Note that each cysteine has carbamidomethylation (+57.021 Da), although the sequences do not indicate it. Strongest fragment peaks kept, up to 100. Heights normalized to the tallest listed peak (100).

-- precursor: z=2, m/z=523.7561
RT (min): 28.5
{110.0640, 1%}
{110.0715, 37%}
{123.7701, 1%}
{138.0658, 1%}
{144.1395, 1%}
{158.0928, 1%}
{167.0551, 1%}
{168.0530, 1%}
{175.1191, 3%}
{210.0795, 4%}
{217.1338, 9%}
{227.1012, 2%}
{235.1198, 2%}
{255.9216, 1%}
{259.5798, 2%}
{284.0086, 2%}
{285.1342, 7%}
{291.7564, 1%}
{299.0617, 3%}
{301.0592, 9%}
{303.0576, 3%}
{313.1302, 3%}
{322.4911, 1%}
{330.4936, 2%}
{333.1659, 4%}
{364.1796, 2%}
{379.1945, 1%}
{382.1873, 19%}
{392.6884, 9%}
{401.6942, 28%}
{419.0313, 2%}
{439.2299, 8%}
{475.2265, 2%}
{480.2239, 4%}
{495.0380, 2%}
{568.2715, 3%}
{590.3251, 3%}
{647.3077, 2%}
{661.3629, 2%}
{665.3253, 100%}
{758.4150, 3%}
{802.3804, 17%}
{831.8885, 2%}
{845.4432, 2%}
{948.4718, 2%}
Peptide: PFHPEYTR (99%)
Calculated mass: 1045.4981 Da; Intensity explained: 80%; Backbone bonds with an ion: 6 of 7; Organism: Homo sapiens; Measured neutral mass: 1045.498 Da; Order taken from the database: Y6-T7
Peak identities:
mz,ion
110.0715,imm(H)
158.0928,y1-NH3
175.1191,y1
217.1338,a2
227.1012,int. PE
235.1198,int. HP
285.1342,int. FH
333.1659,y5^2+
364.1796,b3-H2O
382.1873,b3
392.6884,y6-H2O^2+
401.6942,y6^2+
439.2299,y3
475.2265,y7^2+
568.2715,y4
647.3077,y5-H2O
665.3253,y5
802.3804,y6

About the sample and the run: Sample source (organism): Homo sapiens. Peptides were produced with trypsin as the protease. The fragments were produced by HCD.